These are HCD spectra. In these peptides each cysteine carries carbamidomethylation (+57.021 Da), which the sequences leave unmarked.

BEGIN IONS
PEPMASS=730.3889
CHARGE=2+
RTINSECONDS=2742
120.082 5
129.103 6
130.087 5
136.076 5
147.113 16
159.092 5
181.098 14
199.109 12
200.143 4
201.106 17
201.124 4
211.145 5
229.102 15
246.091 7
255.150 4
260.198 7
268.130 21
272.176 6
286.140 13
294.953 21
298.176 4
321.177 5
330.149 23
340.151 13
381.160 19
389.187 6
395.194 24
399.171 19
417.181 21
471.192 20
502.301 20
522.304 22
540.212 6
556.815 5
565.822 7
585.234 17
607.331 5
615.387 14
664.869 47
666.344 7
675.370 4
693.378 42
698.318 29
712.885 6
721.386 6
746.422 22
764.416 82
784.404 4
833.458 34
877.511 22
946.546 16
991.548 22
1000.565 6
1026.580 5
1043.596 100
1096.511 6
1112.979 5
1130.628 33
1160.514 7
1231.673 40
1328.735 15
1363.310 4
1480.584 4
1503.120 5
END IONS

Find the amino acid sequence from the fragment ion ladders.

The uncharged mass of the precursor at m/z 730.3889 (2+) is 1458.763 Da.

y series (read from the C-terminus; start 19.018, water plus a proton):
y1 147.113: +128.095 = K
y2 260.198: +113.085 = L/I
y4 502.301: +242.103 = a gap (could be N + Q, in either order)
y5 615.387: +113.086 = L/I
y6 746.422: +131.035 = M
y7 833.458: +87.036 = S
y8 946.546: +113.088 = L/I
y9 1043.596: +97.050 = P
y10 1130.628: +87.032 = S
y11 1231.673: +101.045 = T
y12 1328.735: +97.062 = P
MH+ exceeds the last y ion by 131.04, corresponding to M

The b-ion series, read from the N-terminus, with a start of 1.007 (one proton):
b2 229.102: +228.095 = a gap (could be D + L/I, or E + V, or M + P, or N + N, in either order)
b3 330.149: +101.047 = T
b4 417.181: +87.032 = S

Together the steps give MPTSPLSML(242.103 Da)LK, with each open stretch written as its mass. L = Leu or Ile.

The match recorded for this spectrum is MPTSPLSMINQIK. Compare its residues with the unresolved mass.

The gap of 242.103 is NQ, calculated 242.102.
Whole peptide: calculated 1458.757 Da, measured 1458.763.

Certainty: 99%
What each peak is: 129.103 -> y1-H2O; 130.087 -> y1-NH3; 147.113 -> y1; 181.098 -> PT-H2O internal; 199.109 -> PT internal; 201.106 -> a2; 201.124 -> LS internal; 211.145 -> PL internal; 229.102 -> b2; 260.198 -> y2; 268.130 -> PTS-H2O internal; 286.140 -> PTS internal; 298.176 -> SPL internal; 330.149 -> b3; 389.187 -> a4; 399.171 -> b4-H2O; 417.181 -> b4; 502.301 -> y4; 522.304 -> y9^2; 556.815 -> y10-H2O^2; 565.822 -> y10^2; 607.331 -> y11-H2O^2; 615.387 -> y5; 664.869 -> y12^2; 721.386 -> p-H2O^2; 746.422 -> y6; 833.458 -> y7; 946.546 -> y8; 1026.580 -> y9-NH3; 1043.596 -> y9; 1130.628 -> y10; 1231.673 -> y11; 1328.735 -> y12